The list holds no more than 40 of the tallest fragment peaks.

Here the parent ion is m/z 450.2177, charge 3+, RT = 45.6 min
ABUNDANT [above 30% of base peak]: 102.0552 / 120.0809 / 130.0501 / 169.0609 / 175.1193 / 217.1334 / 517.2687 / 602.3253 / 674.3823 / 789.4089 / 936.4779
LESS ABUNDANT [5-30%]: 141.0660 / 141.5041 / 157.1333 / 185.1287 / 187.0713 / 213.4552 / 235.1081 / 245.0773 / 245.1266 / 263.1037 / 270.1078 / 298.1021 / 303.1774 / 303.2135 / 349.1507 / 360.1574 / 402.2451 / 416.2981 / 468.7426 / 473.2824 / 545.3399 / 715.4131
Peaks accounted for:
- 175.12: y1
- 303.21: y2
- 416.30: y3
- 545.34: y4
- 674.38: y5
- 789.41: y6
- 936.48: y7
- 468.74: y7++
- 517.27: y8++
- 187.07: b2
- 169.06: b2-H2O
- 298.10: b3-H2O
- 102.06: a1
- 217.13: internal PF-CO
- 235.11: internal FD-CO
- 245.08: internal DE
- 245.13: internal PF
- 263.10: internal FD
- 360.16: internal PFD
- 120.08: immonium F
Leading candidate: EGEPFDEELKR, firm
PTMs: none; Elemental formula: C58H89N15O22; Matched intensity: 76%; Bonds covered: 9 of 10; From protein: ABC transporter substrate-binding protein (F6W70_13110, A0AAD3X151); Protein positions: 148-158; Order taken from the database: E1-G2
Probably mixed in: ALIEAVGAR, charge 2, m/z 450.27; its peaks: b2 185.13, y3 303.18, y4 402.25, y5 473.28, y6 602.33, y7 715.41

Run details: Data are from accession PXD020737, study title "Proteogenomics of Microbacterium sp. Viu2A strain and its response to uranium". Source species: Microbacterium sp. Recorded for this sample: strain: Viu2A. The digest was prepared with trypsin. For these measurements the instrument was Q Exactive HF.